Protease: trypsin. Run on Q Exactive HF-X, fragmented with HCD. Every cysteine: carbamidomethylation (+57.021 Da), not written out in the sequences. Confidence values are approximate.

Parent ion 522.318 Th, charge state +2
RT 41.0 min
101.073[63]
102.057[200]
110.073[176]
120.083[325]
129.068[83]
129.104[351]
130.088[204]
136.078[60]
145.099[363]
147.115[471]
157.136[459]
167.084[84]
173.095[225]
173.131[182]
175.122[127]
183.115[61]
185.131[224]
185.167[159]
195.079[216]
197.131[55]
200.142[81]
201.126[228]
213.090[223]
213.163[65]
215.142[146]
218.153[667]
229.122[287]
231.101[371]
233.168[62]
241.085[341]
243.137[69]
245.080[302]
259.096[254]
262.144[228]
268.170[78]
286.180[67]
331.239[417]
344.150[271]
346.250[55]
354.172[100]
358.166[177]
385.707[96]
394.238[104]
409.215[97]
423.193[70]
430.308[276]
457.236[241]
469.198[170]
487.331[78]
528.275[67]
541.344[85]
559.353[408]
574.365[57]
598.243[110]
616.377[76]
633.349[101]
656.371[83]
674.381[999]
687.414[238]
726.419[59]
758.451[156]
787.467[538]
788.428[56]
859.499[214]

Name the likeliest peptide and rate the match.
ALTAAELQVK
Reliability: high, 99%

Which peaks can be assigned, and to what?
101.073 Imm-Q | 102.057 Imm-E | 129.104 y1-H2O | 130.088 y1-NH3 | 147.115 y1 | 157.136 a2 | 185.131 b2 | 268.170 b3-H2O | 286.180 b3 | 487.331 y4 | 616.377 y5 | 687.414 y6 | 758.451 y7 | 859.499 y8
Further peaks fit a co-eluting peptide: EELDEVIAK, charge 2, m/z 523.28; its peaks: 218.153 y2 | 259.096 b2 | 331.239 y3 | 430.308 y4 | 559.353 y5 | 674.381 y6 | 787.467 y7